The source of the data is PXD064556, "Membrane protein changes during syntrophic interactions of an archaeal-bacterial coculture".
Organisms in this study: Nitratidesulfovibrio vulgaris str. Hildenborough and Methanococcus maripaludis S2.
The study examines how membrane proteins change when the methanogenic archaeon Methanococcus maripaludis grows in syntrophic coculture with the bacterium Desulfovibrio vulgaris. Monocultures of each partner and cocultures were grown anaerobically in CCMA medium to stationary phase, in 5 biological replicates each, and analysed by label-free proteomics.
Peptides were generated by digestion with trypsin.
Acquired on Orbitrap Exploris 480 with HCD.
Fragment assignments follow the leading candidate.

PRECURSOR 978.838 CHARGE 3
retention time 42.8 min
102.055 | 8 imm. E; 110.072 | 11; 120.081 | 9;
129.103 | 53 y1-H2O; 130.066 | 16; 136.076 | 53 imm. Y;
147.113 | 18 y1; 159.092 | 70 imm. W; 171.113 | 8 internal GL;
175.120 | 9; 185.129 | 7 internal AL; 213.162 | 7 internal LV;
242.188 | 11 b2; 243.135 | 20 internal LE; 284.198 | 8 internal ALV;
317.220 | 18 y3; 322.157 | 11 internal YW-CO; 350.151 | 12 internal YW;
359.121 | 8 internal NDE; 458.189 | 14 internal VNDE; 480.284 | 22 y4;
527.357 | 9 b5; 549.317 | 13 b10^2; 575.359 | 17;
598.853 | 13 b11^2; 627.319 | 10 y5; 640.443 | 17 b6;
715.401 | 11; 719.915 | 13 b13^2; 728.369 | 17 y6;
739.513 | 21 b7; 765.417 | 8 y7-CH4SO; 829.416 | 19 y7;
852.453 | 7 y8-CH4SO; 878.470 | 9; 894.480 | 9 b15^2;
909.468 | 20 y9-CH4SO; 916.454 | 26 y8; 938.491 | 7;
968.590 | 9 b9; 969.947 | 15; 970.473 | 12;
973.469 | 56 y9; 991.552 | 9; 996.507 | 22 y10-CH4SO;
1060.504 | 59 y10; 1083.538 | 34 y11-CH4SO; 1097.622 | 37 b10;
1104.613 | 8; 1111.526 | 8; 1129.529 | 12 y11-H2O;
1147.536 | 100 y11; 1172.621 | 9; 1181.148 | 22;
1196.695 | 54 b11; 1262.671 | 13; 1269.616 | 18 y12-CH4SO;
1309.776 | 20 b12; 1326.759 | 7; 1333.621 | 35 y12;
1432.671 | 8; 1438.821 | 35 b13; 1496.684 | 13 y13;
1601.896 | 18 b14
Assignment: KILTALVNDEVLEYWSSGSTTM(+15.99)YGLK
Assignment confidence: 99%
Modified residues: oxidation on M22; Formula: C132H208N30O43S; Explained intensity: 84%; Bonds covered: 20 of 25; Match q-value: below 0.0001; Source protein: Protein DsvD (dsvD, Q46582); Position in protein: 41-66